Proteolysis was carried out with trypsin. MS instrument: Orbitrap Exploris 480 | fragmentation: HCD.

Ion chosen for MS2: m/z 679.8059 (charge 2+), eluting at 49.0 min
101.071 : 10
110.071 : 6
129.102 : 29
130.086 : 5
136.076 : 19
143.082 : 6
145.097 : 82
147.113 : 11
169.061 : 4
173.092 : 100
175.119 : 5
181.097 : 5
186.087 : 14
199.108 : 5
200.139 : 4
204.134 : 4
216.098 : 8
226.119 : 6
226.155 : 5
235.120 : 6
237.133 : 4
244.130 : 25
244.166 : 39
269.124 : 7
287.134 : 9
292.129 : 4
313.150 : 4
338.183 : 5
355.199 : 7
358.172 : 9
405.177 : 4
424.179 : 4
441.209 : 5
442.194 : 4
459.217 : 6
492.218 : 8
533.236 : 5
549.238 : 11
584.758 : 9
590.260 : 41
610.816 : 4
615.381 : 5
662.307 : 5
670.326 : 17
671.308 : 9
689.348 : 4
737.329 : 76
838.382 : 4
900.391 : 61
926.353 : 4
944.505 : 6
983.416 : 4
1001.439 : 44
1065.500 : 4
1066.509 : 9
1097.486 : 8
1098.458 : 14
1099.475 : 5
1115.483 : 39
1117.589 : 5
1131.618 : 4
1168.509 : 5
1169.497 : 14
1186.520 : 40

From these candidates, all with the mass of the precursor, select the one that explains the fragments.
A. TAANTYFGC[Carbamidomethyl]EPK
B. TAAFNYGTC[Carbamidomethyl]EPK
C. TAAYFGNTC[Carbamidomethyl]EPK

A, namely TAANTYFGC[Carbamidomethyl]EPK. Matches (b and y ions) = 13 for A, 7 for B and 7 for C.

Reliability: very strong
Labelled peaks: 129.102 y1-H2O | 130.086 y1-NH3 | 136.076 immonium Y | 143.082 AA internal | 145.097 a2 | 147.113 y1 | 173.092 b2 | 186.087 AN internal | 216.098 NT internal | 226.119 b3-H2O | 226.155 y2-H2O | 244.130 b3 | 244.166 y2 | 269.124 ANT-H2O internal | 287.134 ANT internal | 355.199 y3-H2O | 358.172 b4 | 441.209 b5-H2O | 442.194 b5-NH3 | 459.217 b5 | 492.218 y8-H2O++ | 533.236 y4 | 549.238 y9-H2O++ | 584.758 y10-H2O++ | 590.260 y5 | 737.329 y6 | 900.391 y7 | 1001.439 y8 | 1098.458 y9-NH3 | 1115.483 y9 | 1168.509 y10-H2O | 1169.497 y10-NH3 | 1186.520 y10